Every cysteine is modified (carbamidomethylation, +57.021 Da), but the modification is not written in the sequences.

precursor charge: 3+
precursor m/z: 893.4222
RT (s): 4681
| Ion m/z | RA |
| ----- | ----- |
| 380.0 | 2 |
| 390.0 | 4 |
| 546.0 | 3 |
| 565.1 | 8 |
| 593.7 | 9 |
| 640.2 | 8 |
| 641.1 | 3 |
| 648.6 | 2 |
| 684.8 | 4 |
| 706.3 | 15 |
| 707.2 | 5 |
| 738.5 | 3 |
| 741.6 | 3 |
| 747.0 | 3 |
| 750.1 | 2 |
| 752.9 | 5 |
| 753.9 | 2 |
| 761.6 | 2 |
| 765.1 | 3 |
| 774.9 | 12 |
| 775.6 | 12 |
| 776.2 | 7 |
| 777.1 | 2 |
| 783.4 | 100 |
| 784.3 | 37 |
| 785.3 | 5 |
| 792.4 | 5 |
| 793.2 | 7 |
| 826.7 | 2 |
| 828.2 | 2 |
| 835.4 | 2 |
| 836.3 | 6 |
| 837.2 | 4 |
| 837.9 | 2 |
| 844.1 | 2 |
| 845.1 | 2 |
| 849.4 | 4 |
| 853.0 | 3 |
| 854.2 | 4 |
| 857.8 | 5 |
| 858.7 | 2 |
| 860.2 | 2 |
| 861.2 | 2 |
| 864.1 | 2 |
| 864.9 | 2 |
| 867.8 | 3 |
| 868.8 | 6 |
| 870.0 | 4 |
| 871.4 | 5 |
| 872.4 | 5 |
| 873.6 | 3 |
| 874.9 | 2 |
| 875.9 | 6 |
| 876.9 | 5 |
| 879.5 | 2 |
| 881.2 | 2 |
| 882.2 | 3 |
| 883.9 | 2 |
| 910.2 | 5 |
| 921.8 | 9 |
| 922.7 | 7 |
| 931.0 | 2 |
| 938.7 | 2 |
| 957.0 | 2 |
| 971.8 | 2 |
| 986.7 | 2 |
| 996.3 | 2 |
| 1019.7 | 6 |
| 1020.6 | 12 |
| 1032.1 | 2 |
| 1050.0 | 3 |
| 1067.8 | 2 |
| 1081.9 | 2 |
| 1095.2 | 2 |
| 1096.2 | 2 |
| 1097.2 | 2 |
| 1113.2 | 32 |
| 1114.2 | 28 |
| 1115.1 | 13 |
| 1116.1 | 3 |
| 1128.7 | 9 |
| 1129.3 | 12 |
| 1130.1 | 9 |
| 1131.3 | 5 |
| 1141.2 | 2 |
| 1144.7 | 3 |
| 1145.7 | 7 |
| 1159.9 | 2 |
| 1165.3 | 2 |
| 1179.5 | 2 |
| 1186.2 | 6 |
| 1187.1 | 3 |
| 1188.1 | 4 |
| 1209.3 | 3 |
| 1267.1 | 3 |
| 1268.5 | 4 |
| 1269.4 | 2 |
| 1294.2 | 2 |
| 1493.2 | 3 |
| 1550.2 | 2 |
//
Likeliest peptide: WPLGWPVGGYPGPQGPYYCGVGADK
Certainty: 75%
Alternative assignments: WPIGWPVGGYPGPQGPYYCGVGADK (prob. 20%)
I/L variants: identical fragment masses.
Measured neutral mass: 2677.245 Da
Labelled peaks for the first candidate: y4 at 390.0 | y6 at 546.0 | y10^2 at 565.1 | y11^2 at 593.7 | b5 at 640.2 | b5 isotope at 641.1 | y7 or y13^2 at 706.3 | b15^2 at 775.6 | y15^2 at 783.4 | b7 at 836.3 | b7 isotope at 837.2 | y18^2 at 921.8 | y21^2 or b10 at 1113.2 | y10 at 1129.3 | y11 at 1186.2 | y11 isotope at 1187.1

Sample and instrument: Proteins were cut into peptides with trypsin. Fragmentation by CID. The fragment scans are low resolution (about ±0.5 m/z).